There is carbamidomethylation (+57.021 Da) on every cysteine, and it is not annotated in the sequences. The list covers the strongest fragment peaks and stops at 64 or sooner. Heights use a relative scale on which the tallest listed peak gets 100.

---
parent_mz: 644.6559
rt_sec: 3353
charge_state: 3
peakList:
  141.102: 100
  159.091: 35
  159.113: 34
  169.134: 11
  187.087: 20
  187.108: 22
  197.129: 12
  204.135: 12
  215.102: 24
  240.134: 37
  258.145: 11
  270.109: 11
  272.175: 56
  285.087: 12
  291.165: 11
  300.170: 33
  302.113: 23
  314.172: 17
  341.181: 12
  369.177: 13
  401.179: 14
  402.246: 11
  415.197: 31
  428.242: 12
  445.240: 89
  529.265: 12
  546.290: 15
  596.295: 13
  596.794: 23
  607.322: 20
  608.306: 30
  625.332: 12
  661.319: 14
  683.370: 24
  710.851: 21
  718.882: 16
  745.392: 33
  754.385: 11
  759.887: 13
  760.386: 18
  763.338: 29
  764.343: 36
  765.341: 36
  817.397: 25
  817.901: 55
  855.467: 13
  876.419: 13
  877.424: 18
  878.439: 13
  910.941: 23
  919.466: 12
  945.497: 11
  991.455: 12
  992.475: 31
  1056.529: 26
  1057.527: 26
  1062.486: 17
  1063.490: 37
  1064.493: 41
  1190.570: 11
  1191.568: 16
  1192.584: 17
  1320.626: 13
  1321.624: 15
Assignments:
| m/z | ion |
|---|---|
| 204.135 | y2 +GK |
| 291.165 | y3 +S |
| 445.240 | y5 +PG |
| 546.290 | y6 +T |
| 763.338 | y8 +GC |
| 876.419 | y9 +I |
| 991.455 | y10 +D |
| 1062.486 | y11 +A |
| 1190.570 | y12 +K |
| 300.170 | b2 +IW |
| 415.197 | b3 +D |
| 1056.529 | b9 |
| 187.108 | y2-NH3 |
| 529.265 | y6-NH3 |
| 272.175 | a2 |
| 314.172 | internal DVV |
| 401.179 | internal WDV |
| 159.091 | imm W |
| 1057.527 | b9 M+1 |
| 1191.568 | y12 M+1 |
Proposed peptide: IWDVVEKADIGCTPGSGK
ID confidence: secure, 99%
Monoisotopic mass: 1930.9459 Da
Matched intensity: 33%
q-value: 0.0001
Protein: Complement C3 (C3, P01024)
Residues: 616-633
Observed mass: 1930.946 Da

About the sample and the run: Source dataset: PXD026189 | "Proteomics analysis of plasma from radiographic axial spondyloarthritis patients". Sample origin: Homo sapiens. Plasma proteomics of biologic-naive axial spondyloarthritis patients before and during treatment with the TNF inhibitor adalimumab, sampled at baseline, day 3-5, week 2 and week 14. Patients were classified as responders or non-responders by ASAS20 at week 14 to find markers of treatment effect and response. Conditions of this sample: material: depleted plasma; treatment: adalimumab; clinical group: axial spondyloarthritis, responder. Proteins were digested with trypsin. Acquisition was done on Q Exactive HF.